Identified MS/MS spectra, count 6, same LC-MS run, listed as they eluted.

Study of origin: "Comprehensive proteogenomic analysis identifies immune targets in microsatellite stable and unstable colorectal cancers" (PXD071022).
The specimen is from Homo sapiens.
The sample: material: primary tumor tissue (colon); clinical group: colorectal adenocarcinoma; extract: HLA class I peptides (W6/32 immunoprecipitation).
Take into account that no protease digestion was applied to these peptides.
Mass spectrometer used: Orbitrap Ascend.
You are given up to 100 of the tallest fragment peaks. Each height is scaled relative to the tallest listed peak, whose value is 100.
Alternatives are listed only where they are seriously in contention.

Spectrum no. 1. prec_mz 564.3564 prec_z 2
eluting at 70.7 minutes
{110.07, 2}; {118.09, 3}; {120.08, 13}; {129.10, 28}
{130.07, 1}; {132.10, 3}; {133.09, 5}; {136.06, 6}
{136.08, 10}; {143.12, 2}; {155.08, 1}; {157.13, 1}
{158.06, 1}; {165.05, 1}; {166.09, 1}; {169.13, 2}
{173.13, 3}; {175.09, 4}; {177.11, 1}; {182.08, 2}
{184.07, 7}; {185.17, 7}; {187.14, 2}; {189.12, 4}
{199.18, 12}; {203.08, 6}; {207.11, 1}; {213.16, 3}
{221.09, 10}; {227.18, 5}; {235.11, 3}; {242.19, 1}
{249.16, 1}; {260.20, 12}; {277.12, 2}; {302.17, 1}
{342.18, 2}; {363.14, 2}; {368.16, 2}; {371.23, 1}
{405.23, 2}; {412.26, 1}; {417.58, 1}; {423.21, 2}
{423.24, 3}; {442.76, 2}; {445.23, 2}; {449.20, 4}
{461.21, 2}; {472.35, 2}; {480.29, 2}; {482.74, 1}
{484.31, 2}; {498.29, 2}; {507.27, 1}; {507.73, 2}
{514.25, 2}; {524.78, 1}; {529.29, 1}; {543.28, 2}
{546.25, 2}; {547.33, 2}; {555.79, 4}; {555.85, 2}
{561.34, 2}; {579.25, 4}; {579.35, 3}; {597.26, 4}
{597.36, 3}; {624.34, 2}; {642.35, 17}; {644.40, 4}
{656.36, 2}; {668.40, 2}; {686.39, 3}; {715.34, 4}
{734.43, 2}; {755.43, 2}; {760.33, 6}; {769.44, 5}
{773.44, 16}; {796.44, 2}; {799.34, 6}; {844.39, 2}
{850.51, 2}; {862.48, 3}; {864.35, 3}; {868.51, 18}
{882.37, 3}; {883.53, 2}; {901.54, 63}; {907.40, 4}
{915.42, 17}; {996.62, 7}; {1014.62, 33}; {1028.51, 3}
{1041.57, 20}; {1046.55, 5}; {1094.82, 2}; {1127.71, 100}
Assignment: ILKEGDLVKI [very strong, 99%]
Labelled peaks:
m/z 132.10: y1 +I
m/z 260.20: y2 +K
m/z 472.35: y4 +LV
m/z 644.40: y6 +GD
m/z 773.44: y7 +E
m/z 901.54: y8 +K
m/z 1014.62: y9 +L
m/z 227.18: b2 +IL
m/z 484.31: b4 +KE
m/z 656.36: b6 +GD
m/z 769.44: b7 +L
m/z 868.51: b8 +V
m/z 996.62: b9 +K
m/z 242.19: y2-18
m/z 755.43: y7-18
m/z 883.53: y8-18
m/z 442.76: y8-17(2+)
m/z 850.51: b8-18
m/z 199.18: a2
m/z 555.85: p-17(2+)
m/z 1127.71: p
m/z 371.23: int. LKE

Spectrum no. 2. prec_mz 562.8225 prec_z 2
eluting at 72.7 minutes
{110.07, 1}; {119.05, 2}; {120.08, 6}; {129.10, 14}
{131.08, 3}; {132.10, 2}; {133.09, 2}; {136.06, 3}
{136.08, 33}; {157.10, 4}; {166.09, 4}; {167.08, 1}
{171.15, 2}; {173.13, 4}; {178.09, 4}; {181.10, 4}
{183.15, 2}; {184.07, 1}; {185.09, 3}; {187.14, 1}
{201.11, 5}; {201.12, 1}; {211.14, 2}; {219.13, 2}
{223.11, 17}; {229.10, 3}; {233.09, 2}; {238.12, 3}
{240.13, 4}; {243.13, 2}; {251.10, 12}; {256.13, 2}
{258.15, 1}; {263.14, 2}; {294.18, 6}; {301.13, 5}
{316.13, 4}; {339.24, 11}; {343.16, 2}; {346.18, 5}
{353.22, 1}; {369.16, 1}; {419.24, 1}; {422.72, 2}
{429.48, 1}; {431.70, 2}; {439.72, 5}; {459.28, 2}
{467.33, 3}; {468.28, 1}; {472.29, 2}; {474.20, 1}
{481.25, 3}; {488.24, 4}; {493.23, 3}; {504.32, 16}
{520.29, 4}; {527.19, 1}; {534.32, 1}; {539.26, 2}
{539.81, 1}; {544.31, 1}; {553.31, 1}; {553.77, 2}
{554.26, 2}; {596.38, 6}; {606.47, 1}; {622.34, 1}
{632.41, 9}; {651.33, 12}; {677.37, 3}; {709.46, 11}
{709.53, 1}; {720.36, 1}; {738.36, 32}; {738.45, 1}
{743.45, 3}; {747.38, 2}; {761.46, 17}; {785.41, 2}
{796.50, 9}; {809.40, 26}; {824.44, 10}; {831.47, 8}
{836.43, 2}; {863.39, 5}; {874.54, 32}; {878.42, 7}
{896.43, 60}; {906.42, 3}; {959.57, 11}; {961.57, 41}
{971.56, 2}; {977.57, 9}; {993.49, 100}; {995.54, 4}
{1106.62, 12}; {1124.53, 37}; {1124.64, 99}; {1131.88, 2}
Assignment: YSIEKPLKF [very strong, 99%]
Labelled peaks:
m/z 166.09: y1 +F
m/z 294.18: y2 +K
m/z 504.32: y4 +PL
m/z 632.41: y5 +K
m/z 761.46: y6 +E
m/z 874.54: y7 +I
m/z 961.57: y8 +S
m/z 251.10: b2 +YS
m/z 493.23: b4 +IE
m/z 831.47: b7 +KPL
m/z 959.57: b8 +K
m/z 743.45: y6-18
m/z 472.29: y8-18(2+)
m/z 233.09: b2-18
m/z 346.18: b3-18
m/z 223.11: a2
m/z 1124.64: p
m/z 339.24: int. KPL
m/z 467.33: int. KPLK
m/z 468.28: int. IEKP
m/z 120.08: immonium F
m/z 136.08: immonium Y
Likely interfering peptide: MPSASMTRLM, charge 2, m/z 562.77; its peaks: b2 229.10, y2 263.14, b3 316.13, b5 474.20, y4 520.29, y5 651.33, y6 738.36, y7 809.40, y8 896.43, y9 993.49

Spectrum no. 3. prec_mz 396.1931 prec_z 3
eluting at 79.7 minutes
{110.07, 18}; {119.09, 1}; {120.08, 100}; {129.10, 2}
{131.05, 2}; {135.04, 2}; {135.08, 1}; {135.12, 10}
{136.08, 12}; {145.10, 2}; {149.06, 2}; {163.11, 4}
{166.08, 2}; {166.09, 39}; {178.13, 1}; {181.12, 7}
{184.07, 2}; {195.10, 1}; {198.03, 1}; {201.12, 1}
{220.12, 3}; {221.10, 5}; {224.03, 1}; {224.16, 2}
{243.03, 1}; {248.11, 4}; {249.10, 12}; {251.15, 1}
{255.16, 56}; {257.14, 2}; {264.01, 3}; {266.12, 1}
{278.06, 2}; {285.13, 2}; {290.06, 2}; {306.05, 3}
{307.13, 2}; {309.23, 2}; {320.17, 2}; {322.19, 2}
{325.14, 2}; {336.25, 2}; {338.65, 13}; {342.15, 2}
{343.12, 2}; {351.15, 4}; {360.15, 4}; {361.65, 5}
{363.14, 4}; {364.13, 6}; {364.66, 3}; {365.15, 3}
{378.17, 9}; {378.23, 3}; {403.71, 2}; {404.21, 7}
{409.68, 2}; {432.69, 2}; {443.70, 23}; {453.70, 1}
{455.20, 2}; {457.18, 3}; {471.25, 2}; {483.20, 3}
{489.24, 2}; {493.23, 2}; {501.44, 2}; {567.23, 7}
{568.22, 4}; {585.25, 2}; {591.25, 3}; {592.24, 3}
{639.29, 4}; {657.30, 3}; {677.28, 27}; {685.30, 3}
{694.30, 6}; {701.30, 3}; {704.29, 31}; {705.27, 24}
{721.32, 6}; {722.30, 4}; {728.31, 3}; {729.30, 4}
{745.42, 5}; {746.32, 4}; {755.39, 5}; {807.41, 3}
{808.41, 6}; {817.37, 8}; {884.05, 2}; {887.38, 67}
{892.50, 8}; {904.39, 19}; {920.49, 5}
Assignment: QHDFGHLSVF [very strong, 99%]
Labelled peaks:
m/z 166.09: y1 +F
m/z 403.71: y7(2+)
m/z 266.12: b2 +QH
m/z 585.25: b5 +DFG
m/z 722.30: b6 +H
m/z 361.65: b6(2+)
m/z 248.11: b2-18
m/z 249.10: b2-17
m/z 363.14: b3-18
m/z 364.13: b3-17
m/z 567.23: b5-18
m/z 568.22: b5-17
m/z 704.29: b6-18
m/z 705.27: b6-17
m/z 817.37: b7-18
m/z 409.68: b7-17(2+)
m/z 904.39: b8-18
m/z 694.30: a6
m/z 201.12: int. LS
m/z 251.15: int. HL
m/z 342.15: int. FGH
m/z 457.18: int. HDFG
m/z 110.07: immonium H
m/z 120.08: immonium F

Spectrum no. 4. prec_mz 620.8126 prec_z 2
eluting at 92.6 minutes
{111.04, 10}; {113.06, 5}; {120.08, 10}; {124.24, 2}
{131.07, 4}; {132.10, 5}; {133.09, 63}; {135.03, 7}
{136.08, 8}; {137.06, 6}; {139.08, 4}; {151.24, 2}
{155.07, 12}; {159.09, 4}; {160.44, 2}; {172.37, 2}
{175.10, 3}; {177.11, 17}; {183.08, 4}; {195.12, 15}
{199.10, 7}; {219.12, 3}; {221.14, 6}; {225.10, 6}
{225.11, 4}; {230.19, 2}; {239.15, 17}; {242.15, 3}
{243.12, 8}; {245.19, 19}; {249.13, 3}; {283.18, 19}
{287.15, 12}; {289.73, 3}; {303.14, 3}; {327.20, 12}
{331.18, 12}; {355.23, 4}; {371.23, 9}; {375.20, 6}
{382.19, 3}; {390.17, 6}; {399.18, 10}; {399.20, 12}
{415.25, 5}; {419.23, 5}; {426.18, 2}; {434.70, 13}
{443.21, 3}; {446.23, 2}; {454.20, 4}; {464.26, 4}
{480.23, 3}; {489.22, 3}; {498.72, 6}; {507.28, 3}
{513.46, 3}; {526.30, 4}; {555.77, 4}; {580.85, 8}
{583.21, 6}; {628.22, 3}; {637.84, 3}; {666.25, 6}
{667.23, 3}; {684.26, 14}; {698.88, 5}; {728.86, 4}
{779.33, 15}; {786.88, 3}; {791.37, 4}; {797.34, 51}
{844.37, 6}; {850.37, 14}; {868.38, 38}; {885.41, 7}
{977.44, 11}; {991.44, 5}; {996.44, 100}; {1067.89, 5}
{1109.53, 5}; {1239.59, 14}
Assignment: SHDQDTLAQLL [very strong, 99%]
Labelled peaks:
m/z 132.10: y1 +L
m/z 245.19: y2 +L
m/z 225.10: b2 +SH
m/z 583.21: b5 +DQD
m/z 684.26: b6 +T
m/z 797.34: b7 +L
m/z 399.18: b7(2+)
m/z 868.38: b8 +A
m/z 434.70: b8(2+)
m/z 996.44: b9 +Q
m/z 498.72: b9(2+)
m/z 1109.53: b10 +L
m/z 355.23: y3-18
m/z 666.25: b6-18
m/z 667.23: b6-17
m/z 779.33: b7-18
m/z 390.17: b7-18(2+)
m/z 850.37: b8-18
m/z 426.18: b8-17(2+)
m/z 242.15: int. QL

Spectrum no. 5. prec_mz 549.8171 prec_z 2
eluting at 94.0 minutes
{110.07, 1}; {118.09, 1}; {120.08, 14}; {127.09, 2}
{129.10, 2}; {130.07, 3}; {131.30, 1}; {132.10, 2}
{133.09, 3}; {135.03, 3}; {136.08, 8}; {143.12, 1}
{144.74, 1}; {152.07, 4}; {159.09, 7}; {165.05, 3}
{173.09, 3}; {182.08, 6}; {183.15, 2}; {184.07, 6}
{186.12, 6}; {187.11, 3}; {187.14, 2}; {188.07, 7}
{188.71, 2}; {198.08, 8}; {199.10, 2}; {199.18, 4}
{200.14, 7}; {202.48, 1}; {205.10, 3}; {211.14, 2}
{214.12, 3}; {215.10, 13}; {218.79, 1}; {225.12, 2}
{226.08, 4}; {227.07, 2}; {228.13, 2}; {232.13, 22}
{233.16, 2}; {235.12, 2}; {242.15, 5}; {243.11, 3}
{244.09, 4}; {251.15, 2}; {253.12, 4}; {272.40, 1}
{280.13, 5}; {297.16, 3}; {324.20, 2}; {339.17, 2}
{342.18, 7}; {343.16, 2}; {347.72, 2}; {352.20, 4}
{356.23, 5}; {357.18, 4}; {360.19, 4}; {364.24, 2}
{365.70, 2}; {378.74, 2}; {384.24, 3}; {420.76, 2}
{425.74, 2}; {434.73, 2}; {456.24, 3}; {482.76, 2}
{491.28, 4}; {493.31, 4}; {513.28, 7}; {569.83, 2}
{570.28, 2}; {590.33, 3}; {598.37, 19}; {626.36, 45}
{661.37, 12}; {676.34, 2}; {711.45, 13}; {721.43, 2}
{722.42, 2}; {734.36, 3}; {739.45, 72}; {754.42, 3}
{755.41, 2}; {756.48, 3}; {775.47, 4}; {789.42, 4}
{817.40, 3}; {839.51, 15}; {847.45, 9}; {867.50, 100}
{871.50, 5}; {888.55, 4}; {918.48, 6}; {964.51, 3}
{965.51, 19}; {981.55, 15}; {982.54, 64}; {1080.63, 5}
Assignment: NLREILQNV [very strong, 99%]
Labelled peaks:
m/z 118.09: y1 +V
m/z 232.13: y2 +N
m/z 360.19: y3 +Q
m/z 871.50: y7
m/z 228.13: b2 +NL
m/z 384.24: b3 +R
m/z 513.28: b4 +E
m/z 626.36: b5 +I
m/z 739.45: b6 +L
m/z 867.50: b7 +Q
m/z 981.55: b8 +N
m/z 491.28: b8(2+)
m/z 214.12: y2-18
m/z 215.10: y2-17
m/z 342.18: y3-18
m/z 343.16: y3-17
m/z 456.24: y4-17
m/z 721.43: b6-18
m/z 722.42: b6-17
m/z 425.74: b7-17(2+)
m/z 964.51: b8-17
m/z 482.76: b8-17(2+)
m/z 200.14: a2
m/z 598.37: a5
m/z 711.45: a6
m/z 839.51: a7
m/z 242.15: int. LQ
m/z 243.11: int. QN

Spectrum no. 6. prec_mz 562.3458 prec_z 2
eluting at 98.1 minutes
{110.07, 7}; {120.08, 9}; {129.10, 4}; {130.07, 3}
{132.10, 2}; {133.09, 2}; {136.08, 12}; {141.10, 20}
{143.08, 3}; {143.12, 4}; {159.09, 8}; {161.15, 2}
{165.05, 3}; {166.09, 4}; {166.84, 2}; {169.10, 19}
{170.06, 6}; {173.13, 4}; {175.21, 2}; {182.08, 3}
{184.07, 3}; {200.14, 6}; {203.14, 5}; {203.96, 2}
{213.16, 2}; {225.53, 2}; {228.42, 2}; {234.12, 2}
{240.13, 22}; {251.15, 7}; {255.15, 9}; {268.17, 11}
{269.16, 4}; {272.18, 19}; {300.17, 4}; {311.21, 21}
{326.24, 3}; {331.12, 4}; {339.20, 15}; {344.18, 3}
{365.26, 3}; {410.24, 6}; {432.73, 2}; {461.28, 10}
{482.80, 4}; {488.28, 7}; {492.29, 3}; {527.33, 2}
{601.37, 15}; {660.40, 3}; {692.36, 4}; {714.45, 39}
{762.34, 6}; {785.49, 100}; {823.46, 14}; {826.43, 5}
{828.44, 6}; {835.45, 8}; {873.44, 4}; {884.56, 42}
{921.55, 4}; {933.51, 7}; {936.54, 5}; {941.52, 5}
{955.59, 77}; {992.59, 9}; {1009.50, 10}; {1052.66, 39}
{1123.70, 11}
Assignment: APAVALLREAL [very strong, 99%]
Labelled peaks:
m/z 132.10: y1 +L
m/z 203.14: y2 +A
m/z 488.28: y4 +RE
m/z 601.37: y5 +L
m/z 714.45: y6 +L
m/z 785.49: y7 +A
m/z 884.56: y8 +V
m/z 955.59: y9 +A
m/z 169.10: b2 +AP
m/z 240.13: b3 +A
m/z 339.20: b4 +V
m/z 410.24: b5 +A
m/z 921.55: b9
m/z 461.28: b9(2+)
m/z 992.59: b10 +A
m/z 141.10: a2
m/z 311.21: a4
m/z 268.17: int. PAV